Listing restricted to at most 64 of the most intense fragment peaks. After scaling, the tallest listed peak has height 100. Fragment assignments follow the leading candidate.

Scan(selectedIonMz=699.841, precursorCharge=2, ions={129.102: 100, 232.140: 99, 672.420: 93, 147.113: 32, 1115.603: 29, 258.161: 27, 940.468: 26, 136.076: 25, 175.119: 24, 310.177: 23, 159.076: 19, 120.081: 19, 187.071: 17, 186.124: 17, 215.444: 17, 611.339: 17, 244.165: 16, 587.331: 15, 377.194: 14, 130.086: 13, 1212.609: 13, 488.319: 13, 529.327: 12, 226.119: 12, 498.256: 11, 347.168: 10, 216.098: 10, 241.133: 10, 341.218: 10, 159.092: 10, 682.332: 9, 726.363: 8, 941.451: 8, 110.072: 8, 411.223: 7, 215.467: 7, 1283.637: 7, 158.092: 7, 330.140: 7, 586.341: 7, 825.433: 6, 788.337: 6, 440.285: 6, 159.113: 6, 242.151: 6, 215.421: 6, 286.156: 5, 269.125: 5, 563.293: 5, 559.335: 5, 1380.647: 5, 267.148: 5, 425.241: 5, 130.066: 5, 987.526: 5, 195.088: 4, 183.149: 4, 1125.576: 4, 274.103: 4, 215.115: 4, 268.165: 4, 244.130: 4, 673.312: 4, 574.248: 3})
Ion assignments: 147.113 (y1 +K), 310.177 (y2 +Y), 411.223 (y3 +T), 498.256 (y4 +S), 611.339 (y5 +L), 726.363 (y6 +D), 825.433 (y7 +V), 940.468 (y8 +D), 1125.576 (y10 +GK), 563.293 (y10 2+), 1212.609 (y11 +S), 1283.637 (y12 +A), 187.071 (b2 +DA), 274.103 (b3 +S), 574.248 (b6 +GKD), 673.312 (b7 +V), 788.337 (b8 +D), 129.102 (y1-H2O), 130.086 (y1-NH3), 159.076 (a2), 216.098 (ASG internal), 136.076 (imm Y)
Assignment: DASGKDVDLSTYK, near certain
Modified residues: none
Chemical formula: C59H95N15O24
Explained intensity: 38%
Bonds covered: 11 of 12

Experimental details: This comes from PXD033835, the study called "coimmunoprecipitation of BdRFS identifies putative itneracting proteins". Source species: Brachypodium distachyon. Sample conditions: material: leaf; health: healthy; extract: co-immunoprecipitation eluate, in-gel trypsin digest. Proteolytic enzyme: trypsin. Instrument of acquisition: Q Exactive HF. Fragments with a clear isotope pattern were recalculated as singly charged ions.